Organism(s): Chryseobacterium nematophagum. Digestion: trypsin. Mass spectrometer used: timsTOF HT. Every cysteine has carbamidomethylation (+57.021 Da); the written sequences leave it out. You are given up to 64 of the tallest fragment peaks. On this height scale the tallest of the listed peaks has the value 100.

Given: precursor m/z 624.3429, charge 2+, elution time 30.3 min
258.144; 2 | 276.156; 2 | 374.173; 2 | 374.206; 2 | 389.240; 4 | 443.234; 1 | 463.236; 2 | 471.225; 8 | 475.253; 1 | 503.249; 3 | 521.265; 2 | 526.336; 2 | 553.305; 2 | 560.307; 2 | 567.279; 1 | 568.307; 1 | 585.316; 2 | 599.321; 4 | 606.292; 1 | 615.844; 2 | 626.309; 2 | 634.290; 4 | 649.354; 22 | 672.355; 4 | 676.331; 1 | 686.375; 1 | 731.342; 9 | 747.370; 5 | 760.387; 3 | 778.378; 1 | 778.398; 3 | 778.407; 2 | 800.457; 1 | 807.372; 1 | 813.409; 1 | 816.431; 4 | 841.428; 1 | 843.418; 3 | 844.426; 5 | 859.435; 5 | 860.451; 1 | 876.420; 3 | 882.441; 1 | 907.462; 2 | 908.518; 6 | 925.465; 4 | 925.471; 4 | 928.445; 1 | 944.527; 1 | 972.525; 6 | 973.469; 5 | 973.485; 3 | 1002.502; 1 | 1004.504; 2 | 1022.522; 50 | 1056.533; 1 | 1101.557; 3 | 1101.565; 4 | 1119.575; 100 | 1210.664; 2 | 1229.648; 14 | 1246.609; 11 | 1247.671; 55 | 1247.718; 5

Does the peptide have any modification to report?
No, nothing to report.

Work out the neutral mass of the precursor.
It comes to 1246.671 Da, via (m/z − 1.00728) × 2.

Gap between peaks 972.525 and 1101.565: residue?
The gap comes to 129.040. The residue that fits is glutamate (E), residue mass 129.043.

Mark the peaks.
276.156 [y2], 389.240 [y3], 649.354 [y5], 778.398 [y6], 925.465 [y7], 463.236 [y7 2+], 1022.522 [y8], 1119.575 [y9], 599.321 [b5], 859.435 [b7], 972.525 [b8], 1101.565 [b9], 258.144 [y2-H2O], 760.387 [y6-H2O], 907.462 [y7-H2O], 1004.504 [y8-H2O], 503.249 [y8-NH3 2+], 841.428 [b7-H2O], 944.527 [a8], 1247.671 [p], 374.173 [int PFE], 374.206 [int PYI], 471.225 [int PPFE], 634.290 [int PFEPY], 731.342 [int PPFEPY], 747.370 [int PFEPYI]

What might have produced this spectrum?
KPPFEPYIEK
Probability correct: 99%